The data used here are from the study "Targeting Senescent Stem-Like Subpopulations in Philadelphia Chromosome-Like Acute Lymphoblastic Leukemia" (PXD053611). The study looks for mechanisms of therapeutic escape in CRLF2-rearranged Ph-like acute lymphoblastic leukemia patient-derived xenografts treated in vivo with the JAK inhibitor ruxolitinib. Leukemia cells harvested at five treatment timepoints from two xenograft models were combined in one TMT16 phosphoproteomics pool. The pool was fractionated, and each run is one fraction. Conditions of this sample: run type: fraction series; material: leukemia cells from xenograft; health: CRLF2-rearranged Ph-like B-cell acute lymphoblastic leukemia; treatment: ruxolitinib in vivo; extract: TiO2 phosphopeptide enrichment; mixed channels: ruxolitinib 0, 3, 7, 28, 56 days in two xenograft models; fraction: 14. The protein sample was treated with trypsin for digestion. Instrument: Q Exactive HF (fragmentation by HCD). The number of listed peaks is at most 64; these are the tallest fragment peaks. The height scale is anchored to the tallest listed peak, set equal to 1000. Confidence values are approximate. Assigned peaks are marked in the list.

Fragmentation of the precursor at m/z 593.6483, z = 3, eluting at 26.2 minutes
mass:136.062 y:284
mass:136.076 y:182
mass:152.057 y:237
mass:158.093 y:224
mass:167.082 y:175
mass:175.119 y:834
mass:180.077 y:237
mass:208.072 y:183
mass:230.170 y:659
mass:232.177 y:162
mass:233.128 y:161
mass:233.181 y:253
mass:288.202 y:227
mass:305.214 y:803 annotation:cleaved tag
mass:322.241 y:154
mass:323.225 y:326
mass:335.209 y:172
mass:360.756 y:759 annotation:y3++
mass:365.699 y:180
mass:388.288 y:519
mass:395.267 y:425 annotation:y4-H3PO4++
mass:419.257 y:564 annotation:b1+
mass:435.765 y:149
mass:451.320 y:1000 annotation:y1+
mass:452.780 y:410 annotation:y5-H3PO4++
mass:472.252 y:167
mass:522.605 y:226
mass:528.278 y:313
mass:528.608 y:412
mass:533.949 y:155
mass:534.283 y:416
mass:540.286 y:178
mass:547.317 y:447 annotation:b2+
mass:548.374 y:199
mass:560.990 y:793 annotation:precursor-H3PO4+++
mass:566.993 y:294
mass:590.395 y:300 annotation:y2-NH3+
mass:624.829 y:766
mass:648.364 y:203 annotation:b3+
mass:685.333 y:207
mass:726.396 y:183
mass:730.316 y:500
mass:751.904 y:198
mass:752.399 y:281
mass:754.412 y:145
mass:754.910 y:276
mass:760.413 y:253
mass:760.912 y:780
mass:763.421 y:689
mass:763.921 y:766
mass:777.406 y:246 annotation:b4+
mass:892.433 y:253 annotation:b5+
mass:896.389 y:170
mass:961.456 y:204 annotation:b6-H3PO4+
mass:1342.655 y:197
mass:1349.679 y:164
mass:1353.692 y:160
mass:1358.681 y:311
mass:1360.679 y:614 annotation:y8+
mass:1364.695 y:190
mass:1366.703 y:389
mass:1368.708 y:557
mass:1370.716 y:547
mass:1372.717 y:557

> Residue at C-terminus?
Lysine [K].

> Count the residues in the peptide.
Its length is 9 residues.

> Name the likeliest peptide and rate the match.
1. (+304.21)-NQTEDS(+79.97)LRK(+304.21) (0.99)

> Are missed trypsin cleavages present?
missed=1; after R8.

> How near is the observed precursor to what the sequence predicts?
Calc. m/z 593.6480, error +0.6 ppm.